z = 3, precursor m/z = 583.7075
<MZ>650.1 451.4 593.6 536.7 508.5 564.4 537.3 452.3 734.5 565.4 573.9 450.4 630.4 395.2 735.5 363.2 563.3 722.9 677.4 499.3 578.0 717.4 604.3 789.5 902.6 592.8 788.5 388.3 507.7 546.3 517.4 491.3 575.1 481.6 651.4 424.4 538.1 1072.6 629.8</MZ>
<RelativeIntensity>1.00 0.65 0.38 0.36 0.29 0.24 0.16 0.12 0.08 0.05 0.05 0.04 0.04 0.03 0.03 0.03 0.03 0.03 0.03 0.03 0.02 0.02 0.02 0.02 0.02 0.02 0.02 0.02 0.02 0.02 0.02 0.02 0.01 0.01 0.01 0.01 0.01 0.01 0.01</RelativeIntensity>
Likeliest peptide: [+304.2071]-GGIQELIGLIK[+304.2071]
Certainty: near certain, 99%
Modifications: a TMTpro tag on the N-terminus and a TMTpro tag on K11
Monoisotopic mass: 1748.1057 Da
Precursor error: -2.9 ppm
Matched intensity: 84%
Bonds covered: 6 of 10
Order not fixed by the main ion series: G1-E5
Marked peaks: 395.2 (b5²⁺), 451.4 (y1), 452.3 (y1 isotope), 499.3 (b7-H2O²⁺), 508.5 (b7²⁺), 536.7 (b8²⁺), 564.4 (y2), 565.4 (y2 isotope), 593.6 (b9²⁺), 650.1 (b10²⁺), 677.4 (y3), 734.5 (y4), 735.5 (y4 isotope), 789.5 (b5), 902.6 (b6)

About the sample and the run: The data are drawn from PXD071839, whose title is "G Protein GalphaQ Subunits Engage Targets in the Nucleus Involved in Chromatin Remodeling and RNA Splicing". organism=Homo sapiens. The sample: strain: HEK293A; material: cells; extract: streptavidin pulldown of biotinylated proteins; multiplexed conditions: Galphaq(Q209L)-TurboID, Galphaq(wild type)-TurboID, TurboID-CaaX control. Cleavage enzyme: trypsin. Instrument: Orbitrap Fusion, CID. Fragment tolerance: 0.5 m/z.